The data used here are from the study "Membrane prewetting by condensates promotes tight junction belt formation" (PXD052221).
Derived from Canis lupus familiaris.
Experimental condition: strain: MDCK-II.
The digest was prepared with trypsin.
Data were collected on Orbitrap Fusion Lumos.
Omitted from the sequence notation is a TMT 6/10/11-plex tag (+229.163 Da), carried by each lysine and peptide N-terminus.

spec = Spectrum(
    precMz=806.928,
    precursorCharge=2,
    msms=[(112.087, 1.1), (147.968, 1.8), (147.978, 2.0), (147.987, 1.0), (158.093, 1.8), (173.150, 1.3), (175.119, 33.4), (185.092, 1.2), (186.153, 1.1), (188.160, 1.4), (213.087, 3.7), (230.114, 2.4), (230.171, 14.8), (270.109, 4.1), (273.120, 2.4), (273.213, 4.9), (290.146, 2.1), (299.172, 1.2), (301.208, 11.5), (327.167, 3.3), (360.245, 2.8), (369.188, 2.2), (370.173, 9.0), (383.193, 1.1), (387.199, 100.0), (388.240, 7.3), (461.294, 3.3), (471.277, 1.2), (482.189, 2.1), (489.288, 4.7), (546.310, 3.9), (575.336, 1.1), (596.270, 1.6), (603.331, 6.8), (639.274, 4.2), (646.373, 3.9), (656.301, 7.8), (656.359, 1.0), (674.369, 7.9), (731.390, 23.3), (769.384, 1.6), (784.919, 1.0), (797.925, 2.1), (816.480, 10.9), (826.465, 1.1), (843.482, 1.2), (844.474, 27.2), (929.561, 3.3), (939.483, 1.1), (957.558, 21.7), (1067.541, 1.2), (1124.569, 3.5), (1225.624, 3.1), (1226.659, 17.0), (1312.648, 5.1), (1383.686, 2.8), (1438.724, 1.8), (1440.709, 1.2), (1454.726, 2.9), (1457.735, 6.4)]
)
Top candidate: ASTGGAGLLPGDPDR
Confidence: firm
Modified residues: only the fixed ones
Formula: C65[13C]4H114N19[15N]O24
Theoretical neutral mass: 1611.8419 Da
Matched intensity: 92%
Observed mass: 1611.841 Da
Explained peaks: 112.087 imm R-NH3 | 158.093 y1-NH3 | 175.119 y1 | 185.092 internal DP-CO | 213.087 internal DP | 230.171 intact tag | 270.109 internal PGD | 273.120 y2-NH3 | 273.213 a1 | 290.146 y2 | 299.172 internal GAGL | 301.208 b1 | 360.245 a2 | 369.188 y3-H2O | 370.173 y3-NH3 | 383.193 internal LPGD | 387.199 y3 | 388.240 b2 | 461.294 a3 | 471.277 b3-H2O | 482.189 internal PGDPD | 489.288 b3 | 546.310 b4 | 575.336 a5 | 603.331 b5 | 639.274 y6-NH3 | 646.373 a6 | 656.301 y6 | 656.359 b6-H2O | 674.369 b6 | 731.390 b7 | 769.384 y7 | 797.925 parent-H2O²⁺ | 816.480 a8 | 826.465 b8-H2O | 844.474 b8 | 929.561 a9 | 939.483 y9 | 957.558 b9 | 1067.541 y11 | 1124.569 y12 | 1225.624 y13 | 1226.659 b12 | 1312.648 y14